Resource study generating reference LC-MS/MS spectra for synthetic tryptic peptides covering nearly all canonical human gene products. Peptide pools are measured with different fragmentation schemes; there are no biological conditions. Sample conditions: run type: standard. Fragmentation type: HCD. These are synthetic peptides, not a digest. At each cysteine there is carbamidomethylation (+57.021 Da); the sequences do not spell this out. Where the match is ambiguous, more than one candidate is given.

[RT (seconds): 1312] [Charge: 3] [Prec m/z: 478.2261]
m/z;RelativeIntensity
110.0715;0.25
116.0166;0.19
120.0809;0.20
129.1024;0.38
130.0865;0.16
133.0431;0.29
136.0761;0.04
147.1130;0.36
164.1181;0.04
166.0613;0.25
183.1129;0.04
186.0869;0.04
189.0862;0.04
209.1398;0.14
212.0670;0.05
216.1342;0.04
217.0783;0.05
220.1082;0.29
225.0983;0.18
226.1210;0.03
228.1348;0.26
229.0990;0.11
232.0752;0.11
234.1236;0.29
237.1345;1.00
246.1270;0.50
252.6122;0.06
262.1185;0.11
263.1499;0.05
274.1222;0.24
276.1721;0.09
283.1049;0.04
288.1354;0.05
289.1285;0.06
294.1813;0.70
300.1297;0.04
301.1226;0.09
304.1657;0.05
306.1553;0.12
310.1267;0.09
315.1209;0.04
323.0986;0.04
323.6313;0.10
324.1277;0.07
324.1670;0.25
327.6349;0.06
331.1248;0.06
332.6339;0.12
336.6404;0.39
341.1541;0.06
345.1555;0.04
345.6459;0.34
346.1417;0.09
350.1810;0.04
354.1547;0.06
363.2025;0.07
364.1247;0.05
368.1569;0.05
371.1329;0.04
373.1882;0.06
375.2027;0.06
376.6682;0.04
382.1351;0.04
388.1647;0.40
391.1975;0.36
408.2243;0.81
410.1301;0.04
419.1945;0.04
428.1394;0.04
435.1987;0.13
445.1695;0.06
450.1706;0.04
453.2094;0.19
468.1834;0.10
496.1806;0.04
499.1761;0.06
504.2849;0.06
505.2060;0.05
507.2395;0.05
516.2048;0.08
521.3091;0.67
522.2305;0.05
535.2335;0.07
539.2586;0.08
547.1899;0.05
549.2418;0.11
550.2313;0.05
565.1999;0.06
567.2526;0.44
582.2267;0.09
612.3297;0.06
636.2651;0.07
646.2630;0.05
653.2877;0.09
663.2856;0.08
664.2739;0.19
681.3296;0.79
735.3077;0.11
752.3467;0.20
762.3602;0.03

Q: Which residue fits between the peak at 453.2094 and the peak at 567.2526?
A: Gap 114.0432: asparagine (N), residue mass 114.0429.

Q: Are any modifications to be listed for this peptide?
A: No.

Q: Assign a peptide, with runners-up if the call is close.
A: VHSENNACINFK
Confidence: 0.99

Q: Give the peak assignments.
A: imm(H) at 110.0715, imm(F) at 120.0809, y1-H2O at 129.1024, y1-NH3 at 130.0865, imm(C(cam)) at 133.0431, y1 at 147.1130, NA internal at 186.0869, a2 at 209.1398, HS internal at 225.0983, IN internal at 228.1348, AC internal at 232.0752, NF-CO internal at 234.1236, b2 at 237.1345, CI-CO internal at 246.1270, NF internal at 262.1185, CI internal at 274.1222, y2-H2O at 276.1721, y2 at 294.1813, NNA internal at 300.1297, b3-H2O at 306.1553, b3 at 324.1670, SEN internal at 331.1248, b6²⁺ at 341.1541, b7-NH3²⁺ at 368.1569, INF internal at 375.2027, b7²⁺ at 376.6682, CIN internal at 388.1647, y3-NH3 at 391.1975, y3 at 408.2243, b4-H2O at 435.1987, SENN internal at 445.1695, b4 at 453.2094, HSEN internal at 468.1834, y4-NH3 at 504.2849, y4 at 521.3091, CINF internal at 535.2335, a5 at 539.2586, b5-H2O at 549.2418, b5-NH3 at 550.2313, b5 at 567.2526, b6-H2O at 663.2856, b6-NH3 at 664.2739, b7-NH3 at 735.3077